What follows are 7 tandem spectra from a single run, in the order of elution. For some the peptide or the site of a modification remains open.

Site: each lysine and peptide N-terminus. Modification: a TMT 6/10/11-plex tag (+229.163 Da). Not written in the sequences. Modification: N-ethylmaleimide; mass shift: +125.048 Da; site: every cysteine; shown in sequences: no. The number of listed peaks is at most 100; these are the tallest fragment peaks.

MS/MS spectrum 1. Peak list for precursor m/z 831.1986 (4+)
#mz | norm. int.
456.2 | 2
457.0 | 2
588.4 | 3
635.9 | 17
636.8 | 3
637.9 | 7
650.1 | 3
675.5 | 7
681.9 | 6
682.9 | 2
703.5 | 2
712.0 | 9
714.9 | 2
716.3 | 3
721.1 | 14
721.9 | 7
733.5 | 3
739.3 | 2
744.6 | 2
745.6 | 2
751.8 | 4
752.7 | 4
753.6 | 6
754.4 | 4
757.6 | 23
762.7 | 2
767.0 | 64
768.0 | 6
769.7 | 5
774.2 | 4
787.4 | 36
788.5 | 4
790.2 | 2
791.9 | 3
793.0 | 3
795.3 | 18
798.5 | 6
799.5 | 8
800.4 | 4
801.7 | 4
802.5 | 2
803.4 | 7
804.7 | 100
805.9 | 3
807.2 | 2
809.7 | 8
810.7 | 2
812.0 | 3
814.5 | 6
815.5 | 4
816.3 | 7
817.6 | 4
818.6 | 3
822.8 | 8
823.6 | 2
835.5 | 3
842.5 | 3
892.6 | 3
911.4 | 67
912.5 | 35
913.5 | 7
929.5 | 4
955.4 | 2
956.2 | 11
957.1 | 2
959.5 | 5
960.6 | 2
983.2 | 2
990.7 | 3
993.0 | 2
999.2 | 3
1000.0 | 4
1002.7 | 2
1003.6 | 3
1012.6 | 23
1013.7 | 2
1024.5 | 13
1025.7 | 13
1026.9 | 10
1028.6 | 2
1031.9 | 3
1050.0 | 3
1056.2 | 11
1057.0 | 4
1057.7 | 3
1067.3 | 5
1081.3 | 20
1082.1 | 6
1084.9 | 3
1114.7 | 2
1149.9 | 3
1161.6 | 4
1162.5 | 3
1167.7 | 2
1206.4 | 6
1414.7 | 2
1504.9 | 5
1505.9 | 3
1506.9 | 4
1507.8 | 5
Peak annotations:
588.4 y5
635.9 b7^2+
721.1 b14^3+
767.0 b15^3+
798.5 b5
804.7 b16^3+
814.5 y7
815.5 y7 isotope
911.4 y8
912.5 y8 isotope
956.2 b12^2+
1012.6 b13^2+ or y23^3+
1024.5 y9
1081.3 b14^2+
1161.6 y10
1162.5 y10 isotope
1506.9 b9
1507.8 b9 isotope
Rank 1: GCGPEKDHVYLQLHHLPPEQLATR
Confidence in the match: 95%
Bond coverage: 9 of 23; Protein: Succinate dehydrogenase [ubiquinone] flavoprotein subunit, mitochondrial (Sdha, Q8K2B3); Measured neutral mass: 3320.765 Da

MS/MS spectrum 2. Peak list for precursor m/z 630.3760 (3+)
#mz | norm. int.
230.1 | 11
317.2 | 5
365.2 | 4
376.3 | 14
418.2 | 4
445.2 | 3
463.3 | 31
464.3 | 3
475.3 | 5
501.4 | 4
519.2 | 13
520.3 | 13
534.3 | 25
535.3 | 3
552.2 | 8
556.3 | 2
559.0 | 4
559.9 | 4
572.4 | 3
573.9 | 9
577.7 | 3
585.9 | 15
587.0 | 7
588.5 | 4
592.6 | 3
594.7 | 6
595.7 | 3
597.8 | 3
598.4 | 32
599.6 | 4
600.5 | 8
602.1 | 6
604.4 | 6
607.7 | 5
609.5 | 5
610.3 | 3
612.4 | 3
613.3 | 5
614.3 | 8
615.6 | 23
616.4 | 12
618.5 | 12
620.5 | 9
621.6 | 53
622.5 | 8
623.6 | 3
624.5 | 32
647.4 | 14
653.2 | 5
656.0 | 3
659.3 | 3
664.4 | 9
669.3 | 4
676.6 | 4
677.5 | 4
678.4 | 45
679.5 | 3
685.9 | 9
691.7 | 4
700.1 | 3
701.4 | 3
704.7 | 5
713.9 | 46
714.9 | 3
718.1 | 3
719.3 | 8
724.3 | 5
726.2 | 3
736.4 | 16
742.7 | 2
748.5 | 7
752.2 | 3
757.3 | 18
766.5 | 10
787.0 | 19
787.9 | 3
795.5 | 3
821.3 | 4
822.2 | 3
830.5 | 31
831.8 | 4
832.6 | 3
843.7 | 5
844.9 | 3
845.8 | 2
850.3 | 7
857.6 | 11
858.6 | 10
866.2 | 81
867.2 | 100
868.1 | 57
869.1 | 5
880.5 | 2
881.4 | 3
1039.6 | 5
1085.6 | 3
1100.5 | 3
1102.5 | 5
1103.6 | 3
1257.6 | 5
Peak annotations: nothing assigned
Rank 1: no peptide assigned
Measured neutral mass: 1888.106 Da

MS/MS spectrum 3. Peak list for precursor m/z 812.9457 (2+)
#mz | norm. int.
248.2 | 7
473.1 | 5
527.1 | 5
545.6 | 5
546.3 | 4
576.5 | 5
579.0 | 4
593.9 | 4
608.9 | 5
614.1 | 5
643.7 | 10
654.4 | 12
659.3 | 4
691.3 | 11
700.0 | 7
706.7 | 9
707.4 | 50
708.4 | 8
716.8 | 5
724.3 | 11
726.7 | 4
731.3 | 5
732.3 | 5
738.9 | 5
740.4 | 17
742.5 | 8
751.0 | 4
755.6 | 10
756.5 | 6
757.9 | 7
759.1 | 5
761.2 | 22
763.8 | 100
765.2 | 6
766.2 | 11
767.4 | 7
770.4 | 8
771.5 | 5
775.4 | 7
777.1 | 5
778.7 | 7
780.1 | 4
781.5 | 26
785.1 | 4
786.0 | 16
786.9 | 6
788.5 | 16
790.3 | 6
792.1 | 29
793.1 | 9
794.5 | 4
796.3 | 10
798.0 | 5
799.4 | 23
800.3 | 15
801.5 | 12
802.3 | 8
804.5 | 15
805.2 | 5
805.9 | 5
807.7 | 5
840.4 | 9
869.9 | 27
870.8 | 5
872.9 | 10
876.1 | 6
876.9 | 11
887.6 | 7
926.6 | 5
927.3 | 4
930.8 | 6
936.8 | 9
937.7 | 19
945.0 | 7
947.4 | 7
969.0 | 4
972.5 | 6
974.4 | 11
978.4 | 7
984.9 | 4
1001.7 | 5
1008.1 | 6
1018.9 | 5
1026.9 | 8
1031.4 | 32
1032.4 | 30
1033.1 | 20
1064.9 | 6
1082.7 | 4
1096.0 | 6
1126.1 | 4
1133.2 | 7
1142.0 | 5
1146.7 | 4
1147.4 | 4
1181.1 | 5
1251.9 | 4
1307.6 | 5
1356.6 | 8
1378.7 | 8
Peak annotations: nothing assigned
Rank 1: unidentified
Measured neutral mass: 1623.877 Da

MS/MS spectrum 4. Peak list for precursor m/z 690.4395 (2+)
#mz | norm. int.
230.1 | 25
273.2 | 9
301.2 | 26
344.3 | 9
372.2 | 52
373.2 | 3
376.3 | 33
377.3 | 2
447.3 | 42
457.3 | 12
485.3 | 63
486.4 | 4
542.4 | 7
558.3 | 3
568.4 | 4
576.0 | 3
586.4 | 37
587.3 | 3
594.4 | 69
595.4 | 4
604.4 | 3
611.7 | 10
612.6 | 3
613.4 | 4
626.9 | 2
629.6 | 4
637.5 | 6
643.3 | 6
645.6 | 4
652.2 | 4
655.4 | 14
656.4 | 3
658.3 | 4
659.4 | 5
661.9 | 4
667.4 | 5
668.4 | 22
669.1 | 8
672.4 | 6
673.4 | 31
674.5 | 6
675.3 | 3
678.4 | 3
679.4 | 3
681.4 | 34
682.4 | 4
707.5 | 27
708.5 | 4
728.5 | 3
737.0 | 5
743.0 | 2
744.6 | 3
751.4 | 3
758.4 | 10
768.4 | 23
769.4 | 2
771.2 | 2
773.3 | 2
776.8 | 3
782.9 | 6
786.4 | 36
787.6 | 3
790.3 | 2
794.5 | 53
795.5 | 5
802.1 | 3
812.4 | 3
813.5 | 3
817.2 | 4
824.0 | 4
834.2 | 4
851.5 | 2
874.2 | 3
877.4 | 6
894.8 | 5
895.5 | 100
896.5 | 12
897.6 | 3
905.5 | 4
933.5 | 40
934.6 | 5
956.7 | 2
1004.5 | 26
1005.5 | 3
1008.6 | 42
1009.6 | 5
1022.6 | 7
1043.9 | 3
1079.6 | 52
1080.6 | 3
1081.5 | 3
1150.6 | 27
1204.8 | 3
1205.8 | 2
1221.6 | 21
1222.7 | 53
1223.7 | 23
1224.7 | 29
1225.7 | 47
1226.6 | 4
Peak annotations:
273.2 a1
301.2 b1
344.3 a2
372.2 b2
373.2 b2 isotope
376.3 y1
377.3 y1 isotope
447.3 y2
558.3 b4-H2O
681.4 p-H2O^2+
786.4 y3-H2O
905.5 a5
933.5 b5
934.6 b5 isotope
1004.5 b6
1005.5 b6 isotope
1008.6 y5
1009.6 y5 isotope
1079.6 y6
1080.6 y6 isotope
Rank 1: AAM[Oxidation]GKAK
Confidence in the match: 40%
Other candidates: none of these (60%)
Measured neutral mass: 1378.864 Da

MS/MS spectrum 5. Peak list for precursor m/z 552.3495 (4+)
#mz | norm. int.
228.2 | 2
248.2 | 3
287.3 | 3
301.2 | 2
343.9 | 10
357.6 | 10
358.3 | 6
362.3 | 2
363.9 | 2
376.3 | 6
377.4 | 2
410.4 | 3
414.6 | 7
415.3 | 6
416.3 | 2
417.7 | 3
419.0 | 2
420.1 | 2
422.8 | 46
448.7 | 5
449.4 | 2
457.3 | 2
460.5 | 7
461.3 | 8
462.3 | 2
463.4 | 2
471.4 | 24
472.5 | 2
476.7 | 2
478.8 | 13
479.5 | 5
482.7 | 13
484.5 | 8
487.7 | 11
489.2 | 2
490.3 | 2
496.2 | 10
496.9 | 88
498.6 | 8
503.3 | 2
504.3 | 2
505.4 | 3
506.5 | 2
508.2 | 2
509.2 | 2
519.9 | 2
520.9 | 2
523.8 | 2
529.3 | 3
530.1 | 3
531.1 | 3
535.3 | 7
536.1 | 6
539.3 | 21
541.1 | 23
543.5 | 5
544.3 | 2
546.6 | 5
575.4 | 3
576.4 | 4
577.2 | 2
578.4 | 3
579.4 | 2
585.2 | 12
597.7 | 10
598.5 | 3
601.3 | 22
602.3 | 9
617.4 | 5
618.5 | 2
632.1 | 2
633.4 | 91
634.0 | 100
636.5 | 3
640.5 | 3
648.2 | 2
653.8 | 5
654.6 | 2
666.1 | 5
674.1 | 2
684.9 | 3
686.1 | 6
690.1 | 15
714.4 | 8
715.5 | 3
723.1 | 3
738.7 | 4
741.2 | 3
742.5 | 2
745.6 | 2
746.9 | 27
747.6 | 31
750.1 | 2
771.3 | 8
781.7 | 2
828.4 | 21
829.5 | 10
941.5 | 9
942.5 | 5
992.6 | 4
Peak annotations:
376.3 y1
377.4 y1 isotope
471.4 y6^2+ or y2-H2O
489.2 y2
601.3 y8^2+
633.4 b9^2+
771.3 y11^2+
828.4 y12^2+
941.5 y6
942.5 y6 isotope
Rank 1: LAHDILLFLNPQLLK
Confidence in the match: 45%
Other candidates: none of these (55%)
Measured neutral mass: 2205.369 Da

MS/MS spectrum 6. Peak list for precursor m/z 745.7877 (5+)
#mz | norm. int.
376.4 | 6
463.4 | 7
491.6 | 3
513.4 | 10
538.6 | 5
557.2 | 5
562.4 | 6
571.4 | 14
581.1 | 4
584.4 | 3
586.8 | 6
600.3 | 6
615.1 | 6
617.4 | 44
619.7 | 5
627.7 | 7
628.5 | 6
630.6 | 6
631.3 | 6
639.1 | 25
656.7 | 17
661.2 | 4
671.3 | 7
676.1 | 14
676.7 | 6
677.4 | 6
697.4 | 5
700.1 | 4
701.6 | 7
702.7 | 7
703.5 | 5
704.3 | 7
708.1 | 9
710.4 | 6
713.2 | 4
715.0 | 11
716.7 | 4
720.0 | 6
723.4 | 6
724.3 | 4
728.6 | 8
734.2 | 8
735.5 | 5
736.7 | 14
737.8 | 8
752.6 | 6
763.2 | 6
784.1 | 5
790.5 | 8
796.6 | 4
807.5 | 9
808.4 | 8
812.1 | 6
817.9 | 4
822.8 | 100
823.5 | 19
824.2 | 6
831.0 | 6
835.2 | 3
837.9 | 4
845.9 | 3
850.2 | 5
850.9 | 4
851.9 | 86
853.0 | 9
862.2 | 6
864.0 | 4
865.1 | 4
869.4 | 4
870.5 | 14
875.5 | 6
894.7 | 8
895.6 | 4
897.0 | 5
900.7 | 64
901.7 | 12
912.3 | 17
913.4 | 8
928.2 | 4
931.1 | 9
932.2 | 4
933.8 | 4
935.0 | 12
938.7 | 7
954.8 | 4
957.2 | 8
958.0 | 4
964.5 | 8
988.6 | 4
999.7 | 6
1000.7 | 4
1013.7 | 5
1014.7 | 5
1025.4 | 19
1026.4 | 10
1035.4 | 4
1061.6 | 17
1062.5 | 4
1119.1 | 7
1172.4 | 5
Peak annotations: nothing assigned
Rank 1: no reliable match
Measured neutral mass: 3723.902 Da

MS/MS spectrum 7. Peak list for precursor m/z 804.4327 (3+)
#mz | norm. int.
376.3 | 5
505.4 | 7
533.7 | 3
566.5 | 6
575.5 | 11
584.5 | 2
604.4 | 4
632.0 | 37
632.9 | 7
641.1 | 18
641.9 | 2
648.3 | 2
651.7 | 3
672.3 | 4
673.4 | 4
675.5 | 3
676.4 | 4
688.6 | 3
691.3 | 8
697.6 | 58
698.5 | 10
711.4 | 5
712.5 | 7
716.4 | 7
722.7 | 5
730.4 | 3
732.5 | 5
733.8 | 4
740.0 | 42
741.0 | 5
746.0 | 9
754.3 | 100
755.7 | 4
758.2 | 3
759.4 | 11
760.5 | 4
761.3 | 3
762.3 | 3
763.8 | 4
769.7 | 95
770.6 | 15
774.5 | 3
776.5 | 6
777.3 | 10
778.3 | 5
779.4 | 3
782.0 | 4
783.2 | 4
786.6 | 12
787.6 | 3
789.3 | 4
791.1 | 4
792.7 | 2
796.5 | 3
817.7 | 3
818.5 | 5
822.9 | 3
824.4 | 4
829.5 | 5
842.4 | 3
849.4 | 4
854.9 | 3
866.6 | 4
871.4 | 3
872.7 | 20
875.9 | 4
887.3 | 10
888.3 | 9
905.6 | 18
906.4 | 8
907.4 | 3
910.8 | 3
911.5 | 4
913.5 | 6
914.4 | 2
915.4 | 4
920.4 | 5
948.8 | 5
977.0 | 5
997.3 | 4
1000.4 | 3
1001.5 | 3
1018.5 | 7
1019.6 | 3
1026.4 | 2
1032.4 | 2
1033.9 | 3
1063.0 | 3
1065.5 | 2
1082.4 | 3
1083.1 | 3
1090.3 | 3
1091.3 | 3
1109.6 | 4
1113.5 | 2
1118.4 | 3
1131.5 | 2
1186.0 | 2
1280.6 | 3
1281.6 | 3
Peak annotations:
641.1 b9^2+
697.6 b10^2+
754.3 b11^2+
759.4 y8-H2O
760.5 y8-H2O isotope
777.3 y8
778.3 y8 isotope
887.3 y9-H2O
905.6 y9
1018.5 y10
1019.6 y10 isotope
Rank 1: YYPLQATTLLIQPMEATAAS
Confidence in the match: 60%
Other candidates: none of these (40%)
Measured neutral mass: 2410.276 Da

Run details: The biological material was derived from Mus musculus. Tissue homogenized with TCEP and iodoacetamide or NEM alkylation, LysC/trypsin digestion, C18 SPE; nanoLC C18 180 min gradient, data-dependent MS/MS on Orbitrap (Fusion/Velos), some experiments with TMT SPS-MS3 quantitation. Protein digestion was performed with trypsin. Instrument and fragmentation method: LTQ Orbitrap Velos, CID. Fragment m/z values are accurate only to about 0.5.